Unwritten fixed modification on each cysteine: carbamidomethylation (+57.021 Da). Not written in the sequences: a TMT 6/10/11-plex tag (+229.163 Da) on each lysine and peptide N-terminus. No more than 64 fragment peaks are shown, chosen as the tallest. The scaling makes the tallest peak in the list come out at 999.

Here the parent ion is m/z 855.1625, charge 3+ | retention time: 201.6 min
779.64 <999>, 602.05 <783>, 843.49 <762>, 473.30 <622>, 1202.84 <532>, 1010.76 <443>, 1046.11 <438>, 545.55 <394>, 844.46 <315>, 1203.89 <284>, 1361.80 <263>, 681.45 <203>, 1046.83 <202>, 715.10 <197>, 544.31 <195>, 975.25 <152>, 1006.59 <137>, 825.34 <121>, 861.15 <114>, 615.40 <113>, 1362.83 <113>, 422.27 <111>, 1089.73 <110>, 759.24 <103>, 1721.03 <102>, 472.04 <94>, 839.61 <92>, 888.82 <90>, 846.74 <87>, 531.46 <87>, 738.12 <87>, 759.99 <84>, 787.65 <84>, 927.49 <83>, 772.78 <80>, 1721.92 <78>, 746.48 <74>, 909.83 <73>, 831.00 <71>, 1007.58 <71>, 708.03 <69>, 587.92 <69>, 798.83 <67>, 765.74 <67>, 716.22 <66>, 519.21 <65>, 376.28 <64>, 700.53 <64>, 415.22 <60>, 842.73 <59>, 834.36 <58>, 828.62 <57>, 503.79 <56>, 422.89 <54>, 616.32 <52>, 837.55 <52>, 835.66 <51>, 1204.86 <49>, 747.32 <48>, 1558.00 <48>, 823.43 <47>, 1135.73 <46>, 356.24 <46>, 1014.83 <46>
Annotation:
ion	m/z
y1	376.28
y2	473.30
y3	544.31
y4	615.40
y5	746.48
y6	843.49
y6^2	422.27
y7	1006.59
y7^2	503.79
y8	1135.73
y10	1361.80
y10^2	681.45
y11^2	738.12
b2	700.53
b3^2	415.22
b4^2	472.04
b5	1089.73
b5^2	545.55
b6	1202.84
b6^2	602.05
b8^2	715.10
b9	1558.00
b9^2	779.64
b10	1721.03
b10^2	861.15
b11^2	909.83
b12^2	975.25
b13^2	1010.76
b14^2	1046.11
y4 iso1	616.32
y6 iso1	844.46
y7 iso1	1007.58
b6 iso1	1203.89
y10 iso1	1362.83
b10 iso1	1721.92
Match: KLELFLPEEYPMAAPK
Confidence in the match: 99%
Close rivals: none found
Elemental formula: C113[13C]12H198N21[15N]3O30S
Monoisotopic mass: 2562.4740 Da
Mass error: -3.2 ppm
Explained intensity: 79%
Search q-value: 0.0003
Stretches of unproven order: K1-L2, P7-E8

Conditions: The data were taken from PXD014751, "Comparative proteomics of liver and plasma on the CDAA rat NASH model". The sample analysed here came from Rattus norvegicus. Recorded for this sample: strain: Han Wistar (RjHan:WI); time: 12 weeks on diet; diet: CDAA and CSAA animals mixed in one TMT plex. Proteolysis: trypsin. Which instrument and fragmentation? Orbitrap Fusion Lumos and CID. Fragment m/z values are accurate only to about 0.5.